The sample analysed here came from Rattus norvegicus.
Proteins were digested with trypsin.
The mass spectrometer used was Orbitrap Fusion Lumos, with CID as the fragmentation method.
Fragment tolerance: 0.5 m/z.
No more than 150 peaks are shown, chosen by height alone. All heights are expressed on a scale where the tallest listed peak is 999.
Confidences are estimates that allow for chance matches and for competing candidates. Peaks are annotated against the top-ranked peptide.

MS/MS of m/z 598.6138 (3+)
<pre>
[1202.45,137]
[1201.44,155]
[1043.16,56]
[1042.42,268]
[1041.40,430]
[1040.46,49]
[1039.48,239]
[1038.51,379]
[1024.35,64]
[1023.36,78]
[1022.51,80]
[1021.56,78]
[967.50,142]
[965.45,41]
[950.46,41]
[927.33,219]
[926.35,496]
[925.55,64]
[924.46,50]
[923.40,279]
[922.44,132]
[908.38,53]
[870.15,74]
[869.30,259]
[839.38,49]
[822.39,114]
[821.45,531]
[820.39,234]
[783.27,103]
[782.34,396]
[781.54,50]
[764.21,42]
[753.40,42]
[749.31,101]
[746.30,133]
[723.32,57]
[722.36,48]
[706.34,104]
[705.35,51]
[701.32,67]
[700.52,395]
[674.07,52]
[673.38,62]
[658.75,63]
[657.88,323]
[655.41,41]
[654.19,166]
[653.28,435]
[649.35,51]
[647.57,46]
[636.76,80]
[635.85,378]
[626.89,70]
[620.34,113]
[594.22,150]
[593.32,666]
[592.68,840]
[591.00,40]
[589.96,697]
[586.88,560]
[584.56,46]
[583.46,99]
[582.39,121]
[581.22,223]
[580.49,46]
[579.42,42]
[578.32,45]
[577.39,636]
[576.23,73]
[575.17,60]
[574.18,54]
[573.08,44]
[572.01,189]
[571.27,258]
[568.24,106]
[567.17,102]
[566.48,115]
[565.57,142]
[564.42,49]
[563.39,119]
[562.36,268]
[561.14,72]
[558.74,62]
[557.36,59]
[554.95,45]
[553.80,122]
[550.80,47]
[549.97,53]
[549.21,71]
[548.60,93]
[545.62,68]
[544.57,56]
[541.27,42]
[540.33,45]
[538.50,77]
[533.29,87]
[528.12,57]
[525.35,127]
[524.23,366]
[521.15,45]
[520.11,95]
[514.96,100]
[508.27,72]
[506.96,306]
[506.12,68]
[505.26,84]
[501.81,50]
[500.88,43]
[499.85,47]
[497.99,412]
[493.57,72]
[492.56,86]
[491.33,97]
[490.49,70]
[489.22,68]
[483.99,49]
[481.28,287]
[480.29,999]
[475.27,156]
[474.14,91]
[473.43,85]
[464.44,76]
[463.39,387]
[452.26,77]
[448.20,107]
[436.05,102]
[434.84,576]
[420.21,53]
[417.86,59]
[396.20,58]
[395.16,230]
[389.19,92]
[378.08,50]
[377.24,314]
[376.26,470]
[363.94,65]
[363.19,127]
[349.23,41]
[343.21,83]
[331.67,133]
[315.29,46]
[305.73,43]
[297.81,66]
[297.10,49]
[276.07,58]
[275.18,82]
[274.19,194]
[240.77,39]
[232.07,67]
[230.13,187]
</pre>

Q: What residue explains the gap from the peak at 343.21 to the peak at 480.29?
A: Here the gap is 137.08, a match for histidine (H) with its residue mass of 137.06.

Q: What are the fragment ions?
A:
* 232.07 = y2
* 395.16 = y3
* 524.23 = y4
* 653.28 = y5
* 782.34 = y6
* 869.30 = y7
* 926.35 = y8
* 1041.40 = y9
* 1201.44 = y10
* 657.88 = y11++
* 343.21 = b1
* 480.29 = b2
* 593.32 = b3
* 753.40 = b4
* 434.84 = b5++
* 925.55 = b6
* 463.39 = b6++
* 506.96 = b7++
* 571.27 = b8++
* 635.85 = b9++
* 700.52 = b10++
* 562.36 = b8-H2O++
* 452.26 = a2
* 592.68 = precursor-H2O+++
* 396.20 = y3 M+1
* 481.28 = b2 M+1
* 525.35 = y4 M+1
* 594.22 = b3 M+1
* 654.19 = y5 M+1
* 783.27 = y6 M+1
* 870.15 = y7 M+1
* 927.33 = y8 M+1
* 1042.42 = y9 M+1
* 1202.45 = y10 M+1

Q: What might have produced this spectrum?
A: [+229.1629]-IHIC[+57.0215]DGSEEEYGR [confident, 99%]

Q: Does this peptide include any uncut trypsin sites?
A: Missed sites: 0.

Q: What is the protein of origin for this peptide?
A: Phosphoenolpyruvate carboxykinase, cytosolic [GTP] (Pck1, P07379), residues 43 to 55.

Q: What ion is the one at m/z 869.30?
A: The ion y7 accounts for m/z 869.30: the last 7 residues (SEEEYGR), charge 1+.